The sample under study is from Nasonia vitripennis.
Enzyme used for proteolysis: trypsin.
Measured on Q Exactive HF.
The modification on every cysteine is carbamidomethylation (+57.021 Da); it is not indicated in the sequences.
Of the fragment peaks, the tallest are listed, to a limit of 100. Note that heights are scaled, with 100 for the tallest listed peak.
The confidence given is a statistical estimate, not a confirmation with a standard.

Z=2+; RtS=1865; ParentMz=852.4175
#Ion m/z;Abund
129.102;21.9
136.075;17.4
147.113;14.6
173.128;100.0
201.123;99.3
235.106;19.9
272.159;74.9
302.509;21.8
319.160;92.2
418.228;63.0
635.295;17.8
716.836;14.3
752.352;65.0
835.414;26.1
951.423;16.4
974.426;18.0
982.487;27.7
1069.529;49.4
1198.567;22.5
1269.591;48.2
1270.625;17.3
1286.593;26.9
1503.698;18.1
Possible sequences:
1) TVAYAESHDQALVGDK (99%)
Mods: none
Elemental formula: C73H114N20O27
Calculated monoisotopic mass: 1702.8162 Da
Precursor error: +2.5 ppm
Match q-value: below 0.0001
From protein: 1,4-alpha-glucan branching enzyme (100118463, A0A7M7H6I2)
Location: 468-483
Protein's organism: Nasonia vitripennis
Residues whose order the peaks leave open: T1-V2, H8-D9, Q10-L12, G14-D15
Peaks accounted for: y1 (147.11), y3 (319.16), y4 (418.23), y9 (982.49), y10 (1069.53), y11 (1198.57), y12 (1269.59), y13^2+ (716.84), y14 (1503.70), y14^2+ (752.35), b2 (201.12), b3 (272.16), b6 (635.30), b9 (974.43), b12 (1286.59), y1-H2O (129.10), a2 (173.13), AY internal (235.11), imm(Y) (136.08)